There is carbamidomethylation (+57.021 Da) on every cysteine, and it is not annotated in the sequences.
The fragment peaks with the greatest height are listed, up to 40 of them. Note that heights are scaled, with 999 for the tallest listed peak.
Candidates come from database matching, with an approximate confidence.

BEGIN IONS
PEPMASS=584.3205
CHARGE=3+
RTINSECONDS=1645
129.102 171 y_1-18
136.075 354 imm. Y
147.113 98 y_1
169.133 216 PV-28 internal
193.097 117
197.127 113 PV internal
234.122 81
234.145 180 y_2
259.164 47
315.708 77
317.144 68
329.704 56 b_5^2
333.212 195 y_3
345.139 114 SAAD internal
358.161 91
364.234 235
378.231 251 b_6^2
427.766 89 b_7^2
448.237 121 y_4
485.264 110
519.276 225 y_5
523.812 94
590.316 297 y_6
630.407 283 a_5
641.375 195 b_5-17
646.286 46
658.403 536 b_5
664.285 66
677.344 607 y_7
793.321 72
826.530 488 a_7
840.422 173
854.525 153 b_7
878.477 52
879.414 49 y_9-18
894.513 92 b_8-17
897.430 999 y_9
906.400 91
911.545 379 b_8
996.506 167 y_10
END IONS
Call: KYRPIPVGYSAADVSK
Confidence: 0.99
Modifications: none
Calculated mass: 1749.9414 Da
Precursor error: -1.0 ppm
Explained intensity: 82%
Backbone bonds with an ion: 11 of 15
Order not fixed by the main ion series: K1-I5

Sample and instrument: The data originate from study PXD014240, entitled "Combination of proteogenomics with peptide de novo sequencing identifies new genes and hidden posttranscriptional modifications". The sample comes from Sordaria macrospora. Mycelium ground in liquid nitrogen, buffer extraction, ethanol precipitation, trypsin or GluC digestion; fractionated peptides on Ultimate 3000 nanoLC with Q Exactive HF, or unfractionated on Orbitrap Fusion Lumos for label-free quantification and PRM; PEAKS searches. Conditions of this sample: strain: R19027 (wild type); genotype: wild type; genome: PRJNA391581; material: mycelium; time: 7 days; medium: BMM liquid medium; method: trypsin digestion, pH 8. Digestion protease: trypsin.